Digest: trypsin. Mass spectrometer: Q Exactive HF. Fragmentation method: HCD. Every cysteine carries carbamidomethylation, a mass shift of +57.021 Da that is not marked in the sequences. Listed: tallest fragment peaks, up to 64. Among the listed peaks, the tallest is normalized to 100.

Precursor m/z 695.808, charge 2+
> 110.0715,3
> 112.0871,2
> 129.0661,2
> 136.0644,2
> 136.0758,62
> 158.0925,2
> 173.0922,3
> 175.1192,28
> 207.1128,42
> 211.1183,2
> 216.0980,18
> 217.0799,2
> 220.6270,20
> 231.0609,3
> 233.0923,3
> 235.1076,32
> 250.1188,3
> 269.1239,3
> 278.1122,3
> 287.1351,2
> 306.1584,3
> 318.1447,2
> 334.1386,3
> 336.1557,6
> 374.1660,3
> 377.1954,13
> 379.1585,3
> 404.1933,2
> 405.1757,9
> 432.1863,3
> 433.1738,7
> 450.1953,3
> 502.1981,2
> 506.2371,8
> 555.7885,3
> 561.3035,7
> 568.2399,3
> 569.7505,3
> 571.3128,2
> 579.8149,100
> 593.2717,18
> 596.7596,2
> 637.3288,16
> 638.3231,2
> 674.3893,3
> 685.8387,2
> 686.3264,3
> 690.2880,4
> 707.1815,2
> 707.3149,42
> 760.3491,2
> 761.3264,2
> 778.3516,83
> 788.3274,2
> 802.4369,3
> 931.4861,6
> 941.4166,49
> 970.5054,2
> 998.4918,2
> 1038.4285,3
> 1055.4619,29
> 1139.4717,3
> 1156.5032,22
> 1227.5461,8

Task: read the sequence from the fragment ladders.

The uncharged mass of the precursor at m/z 695.808 (2+) is 1389.601 Da.

y series | from C-terminus | start H2O + H+ (19.018):
y1 175.1192: +156.1014 = R
y2 306.1584: +131.0392 = M
y3 377.1954: +71.0370 = A
y4 506.2371: +129.0417 = E
y5 593.2717: +87.0346 = S
y6 707.3149: +114.0432 = N
y7 778.3516: +71.0367 = A
y8 941.4166: +163.0650 = Y
y9 1055.4619: +114.0453 = N
y10 1156.5032: +101.0413 = T
y11 1227.5461: +71.0429 = A
MH+ minus the last y ion: 163.06 = Y

b ladder, starting at 1.007 for a proton, read from the N-terminus:
b2 235.1076: +234.1003 = a mass that would fit A + Y, or F + S, or H + P
b3 336.1557: +101.0481 = T
b4 450.1953: +114.0396 = N

The matched peptide is YATNYANSEAMR, calculated mass 1389.598 Da.

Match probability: 99%
Marked peaks: y1 175.1192; y2 306.1584; y3 377.1954; y4 506.2371; y5 593.2717; y6 707.3149; y7 778.3516; y8 941.4166; y9 1055.4619; y10 1156.5032; y11 1227.5461; b2 235.1076; b3 336.1557; b4 450.1953; y1-NH3 158.0925; y6-NH3 690.2880; y7-H2O 760.3491; y7-NH3 761.3264; y9-NH3 1038.4285; y10-NH3 1139.4717; y10-H2O++ 569.7505; b3-H2O 318.1447; b4-H2O 432.1863; b4-NH3 433.1738; a2 207.1128; internal AT 173.0922; internal TN 216.0980; internal SE 217.0799; internal NY-CO 250.1188; internal ATN-H2O 269.1239; internal NY 278.1122; internal ATN 287.1351; internal TNY 379.1585; Imm-R-NH3 112.0871; Imm-Y 136.0758
Looks chimeric with: DDAREQLGISER [z=2] - b2 231.0609; y5 561.3035; y7 802.4369; y8 931.4861; b9 998.4918